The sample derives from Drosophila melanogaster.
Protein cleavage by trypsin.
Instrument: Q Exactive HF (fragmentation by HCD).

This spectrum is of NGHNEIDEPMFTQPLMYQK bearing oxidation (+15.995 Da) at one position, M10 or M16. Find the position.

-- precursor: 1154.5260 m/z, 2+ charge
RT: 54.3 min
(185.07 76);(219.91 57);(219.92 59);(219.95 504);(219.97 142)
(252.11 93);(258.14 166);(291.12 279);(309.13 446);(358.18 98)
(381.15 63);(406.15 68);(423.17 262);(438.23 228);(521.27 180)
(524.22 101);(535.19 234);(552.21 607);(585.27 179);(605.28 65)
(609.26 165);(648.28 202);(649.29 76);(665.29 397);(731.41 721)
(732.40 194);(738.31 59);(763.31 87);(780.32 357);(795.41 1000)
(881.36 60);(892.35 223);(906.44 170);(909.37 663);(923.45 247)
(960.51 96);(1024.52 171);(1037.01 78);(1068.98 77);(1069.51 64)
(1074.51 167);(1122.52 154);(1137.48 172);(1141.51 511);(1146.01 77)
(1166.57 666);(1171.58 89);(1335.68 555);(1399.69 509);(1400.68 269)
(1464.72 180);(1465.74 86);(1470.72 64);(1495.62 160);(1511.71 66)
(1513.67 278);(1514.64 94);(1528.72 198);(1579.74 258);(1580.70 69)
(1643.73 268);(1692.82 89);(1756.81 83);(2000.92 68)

Modification at M16 explains y(6) at 795.41, y(7) at 923.45 and b(13) at 1513.67; modification at M10 does not. The modified residue is M16: NGHNEIDEPMFTQPLM[Oxidation]YQK.

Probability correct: 99%
Ions assigned:
y(3): 438.23
y(4): 585.27
y(6): 795.41
y(7): 923.45
y(8): 1024.52
y(9): 1171.58
y(11): 1399.69
y(12): 1528.72
y(13): 1643.73
y(14): 1756.81
y(17)++: 1068.98
b(3): 309.13
b(4): 423.17
b(5): 552.21
b(6): 665.29
b(7): 780.32
b(8): 909.37
b(10): 1137.48
b(13): 1513.67
y(2)-NH3: 258.14
y(4)-CH4SO: 521.27
y(6)-CH4SO: 731.41
y(7)-NH3: 906.44
y(8)-CH4SO: 960.51
y(11)-CH4SO: 1335.68
y(12)-CH4SO: 1464.72
y(12)-NH3: 1511.71
y(13)-CH4SO: 1579.74
y(14)-CH4SO: 1692.82
b(3)-H2O: 291.12
b(4)-NH3: 406.15
b(5)-NH3: 535.19
b(6)-NH3: 648.28
b(7)-NH3: 763.31
b(8)-NH3: 892.35
b(13)-H2O: 1495.62
a(5): 524.22
precursor-CH4SO++: 1122.52
precursor-NH3++: 1146.01
int(HN): 252.11
int(PLM[Oxidation]): 358.18
int(HNE): 381.15
int(PMFTQ): 605.28